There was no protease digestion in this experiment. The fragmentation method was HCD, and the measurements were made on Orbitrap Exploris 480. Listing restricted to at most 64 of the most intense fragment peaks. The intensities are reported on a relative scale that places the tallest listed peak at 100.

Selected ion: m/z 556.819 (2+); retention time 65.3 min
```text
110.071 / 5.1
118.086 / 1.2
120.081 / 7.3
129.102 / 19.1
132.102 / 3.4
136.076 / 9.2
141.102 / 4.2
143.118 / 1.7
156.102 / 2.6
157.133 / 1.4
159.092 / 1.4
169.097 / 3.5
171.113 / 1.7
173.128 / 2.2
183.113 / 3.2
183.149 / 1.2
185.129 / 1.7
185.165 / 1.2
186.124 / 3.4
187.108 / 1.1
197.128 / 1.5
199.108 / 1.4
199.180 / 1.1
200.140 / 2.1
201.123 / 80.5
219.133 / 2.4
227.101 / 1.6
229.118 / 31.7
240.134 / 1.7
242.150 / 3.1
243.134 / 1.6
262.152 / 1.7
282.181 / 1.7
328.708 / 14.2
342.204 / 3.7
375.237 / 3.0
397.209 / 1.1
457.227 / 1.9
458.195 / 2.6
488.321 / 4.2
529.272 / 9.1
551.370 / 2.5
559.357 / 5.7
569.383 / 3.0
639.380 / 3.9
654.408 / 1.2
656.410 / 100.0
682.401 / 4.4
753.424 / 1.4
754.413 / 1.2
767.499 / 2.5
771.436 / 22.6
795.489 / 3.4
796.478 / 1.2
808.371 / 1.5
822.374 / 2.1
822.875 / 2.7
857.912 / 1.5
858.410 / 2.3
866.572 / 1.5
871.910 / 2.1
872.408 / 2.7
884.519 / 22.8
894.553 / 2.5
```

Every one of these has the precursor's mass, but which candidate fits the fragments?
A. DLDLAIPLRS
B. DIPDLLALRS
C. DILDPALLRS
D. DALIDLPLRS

Pick C, DILDPALLRS.

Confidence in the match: 0.99
Assigned peaks: y6 = 656.410; a2 = 201.123; b2 = 229.118; y8 = 884.519; y7 = 771.436; y6++ = 328.708; y5 = 559.357; y4 = 488.321; PA-CO internal = 141.102; y6-NH3 = 639.380; b3 = 342.204; PA internal = 169.097; y3 = 375.237; PALLR internal = 551.370; b4 = 457.227; AL internal = 185.129; PAL internal = 282.181; y2 = 262.152; AL-CO internal = 157.133; y7-H2O = 753.424; y7-NH3 = 754.413; LDPA internal = 397.209